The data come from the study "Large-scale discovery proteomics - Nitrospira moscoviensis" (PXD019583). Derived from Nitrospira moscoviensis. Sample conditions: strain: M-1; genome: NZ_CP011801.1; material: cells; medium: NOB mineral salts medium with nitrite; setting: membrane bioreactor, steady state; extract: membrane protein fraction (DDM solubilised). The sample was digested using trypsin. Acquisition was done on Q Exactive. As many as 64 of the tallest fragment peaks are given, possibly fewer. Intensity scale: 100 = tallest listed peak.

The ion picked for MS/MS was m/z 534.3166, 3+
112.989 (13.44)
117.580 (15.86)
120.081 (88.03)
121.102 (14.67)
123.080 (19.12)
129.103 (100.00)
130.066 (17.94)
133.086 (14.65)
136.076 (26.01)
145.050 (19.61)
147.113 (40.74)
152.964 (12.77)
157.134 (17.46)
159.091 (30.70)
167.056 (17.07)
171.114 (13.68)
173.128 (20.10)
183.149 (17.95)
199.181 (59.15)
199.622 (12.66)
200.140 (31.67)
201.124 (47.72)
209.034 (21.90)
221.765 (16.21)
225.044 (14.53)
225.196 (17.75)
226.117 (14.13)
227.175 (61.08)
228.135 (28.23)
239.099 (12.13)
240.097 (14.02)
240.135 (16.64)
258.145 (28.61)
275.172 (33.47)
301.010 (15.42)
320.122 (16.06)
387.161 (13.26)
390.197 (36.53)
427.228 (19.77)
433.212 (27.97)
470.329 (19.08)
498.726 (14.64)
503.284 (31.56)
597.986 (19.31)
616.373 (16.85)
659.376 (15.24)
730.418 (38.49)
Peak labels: 147.113 (y1 +K); 275.172 (y2 +Q); 390.197 (y3 +D); 503.284 (y4 +L); 616.373 (y5 +L); 730.418 (y6 +N); 227.175 (b2 +LL); 659.376 (b6); 129.103 (y1-H2O); 258.145 (y2-NH3); 199.181 (a2); 433.212 (LGFD internal); 120.081 (F immonium)
Leading candidate: LLLGFDIVNLLDQK
ID confidence: 99%
Lower-ranked matches: n/a
Calculated monoisotopic mass: 1599.9236 Da | Precursor error: +2.7 ppm | Matched intensity: 48% | Cleavages seen: 8 of 13 | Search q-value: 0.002 | Source protein: Putative TonB-dependent siderophore receptor (NITMOv2_3447, A0A0K2GG49) | Location: 763-776 | Species: Nitrospira moscoviensis | Order taken from the database: L3-D6, I7-V8